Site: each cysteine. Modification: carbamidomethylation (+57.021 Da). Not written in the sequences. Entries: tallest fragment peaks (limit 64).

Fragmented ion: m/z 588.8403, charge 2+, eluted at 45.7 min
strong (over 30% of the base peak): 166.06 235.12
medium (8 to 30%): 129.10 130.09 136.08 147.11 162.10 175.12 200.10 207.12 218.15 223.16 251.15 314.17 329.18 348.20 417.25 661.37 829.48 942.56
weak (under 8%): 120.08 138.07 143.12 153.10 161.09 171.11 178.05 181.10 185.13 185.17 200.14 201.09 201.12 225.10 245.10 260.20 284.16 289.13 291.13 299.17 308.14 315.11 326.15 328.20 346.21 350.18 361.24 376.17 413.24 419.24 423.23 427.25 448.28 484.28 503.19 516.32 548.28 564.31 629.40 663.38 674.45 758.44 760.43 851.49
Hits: {"PHLAELVAQAK": "near certain, 99%"}
PTMs: none; Formula: C53H89N15O15; Intensity explained: 68%; Cleavages seen: 9 of 10; Species: Proteus mirabilis; Observed mass: 1175.666 Da
Peaks accounted for:
147.11: y1 +K
218.15: y2 +A
346.21: y3 +Q
417.25: y4 +A
516.32: y5 +V
629.40: y6 +L
758.44: y7 +E
829.48: y8 +A
942.56: y9 +L
235.12: b2 +PH
348.20: b3 +L
419.24: b4 +A
548.28: b5 +E
661.37: b6 +L
760.43: b7 +V
129.10: y1-H2O
130.09: y1-NH3
200.14: y2-H2O
201.12: y2-NH3
328.20: y3-H2O
329.18: y3-NH3
207.12: a2
143.12: internal-VA-CO
171.11: internal-VA
185.13: internal-LA
200.10: internal-AQ
201.09: internal-AE
223.16: internal-HL-CO
251.15: internal-HL
299.17: internal-VAQ
314.17: internal-LAE
413.24: internal-AELV
427.25: internal-LAEL

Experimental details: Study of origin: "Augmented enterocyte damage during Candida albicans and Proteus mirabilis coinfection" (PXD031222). The study's record names Candida albicans and Proteus mirabilis HI4320. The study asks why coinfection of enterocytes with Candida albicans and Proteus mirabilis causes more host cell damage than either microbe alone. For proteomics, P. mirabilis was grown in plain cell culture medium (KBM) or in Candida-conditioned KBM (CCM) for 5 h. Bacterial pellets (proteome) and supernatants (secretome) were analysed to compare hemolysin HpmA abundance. Sample conditions: strain: HI4320; medium: KBM cell culture medium; treatment: none (unconditioned medium); time: 5 h. The proteins had been digested by trypsin. Analysis was carried out on Q Exactive HF.